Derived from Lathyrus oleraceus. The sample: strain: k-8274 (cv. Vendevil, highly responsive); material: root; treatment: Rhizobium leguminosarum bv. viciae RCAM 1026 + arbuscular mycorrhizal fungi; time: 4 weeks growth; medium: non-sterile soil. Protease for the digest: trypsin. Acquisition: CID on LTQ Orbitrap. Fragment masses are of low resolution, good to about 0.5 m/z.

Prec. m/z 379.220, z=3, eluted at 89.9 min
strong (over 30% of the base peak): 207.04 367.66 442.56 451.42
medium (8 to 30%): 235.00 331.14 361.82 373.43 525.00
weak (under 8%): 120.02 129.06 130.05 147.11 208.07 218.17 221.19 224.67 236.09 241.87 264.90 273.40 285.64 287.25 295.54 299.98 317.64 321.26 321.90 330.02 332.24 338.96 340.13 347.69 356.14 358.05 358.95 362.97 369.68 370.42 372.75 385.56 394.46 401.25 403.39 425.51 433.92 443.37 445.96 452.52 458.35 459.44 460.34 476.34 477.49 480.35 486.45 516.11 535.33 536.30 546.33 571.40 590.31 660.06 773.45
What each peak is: 147.11 = y1; 218.17 = y2; 331.14 = y3; 546.33 = y5; 451.42 = y8++; 525.00 = y9++; 235.00 = b2; 590.31 = b5; 403.39 = b7++; 129.06 = y1-H2O; 207.04 = a2; 373.43 = precursor-H2O+++
Best candidate: SFKINSQLAK
How sure: almost certain, 99%
Mods: none
Molecular formula: C51H86N14O15
Share of listed intensity explained: 48%
Bonds covered: 6 of 9
Protein match: Non-specific lipid-transfer protein (KIW84_013634, A0A9D5GYA8)
Residues: 94-103
Species: Pisum sativum
Precursor neutral mass: 1134.638 Da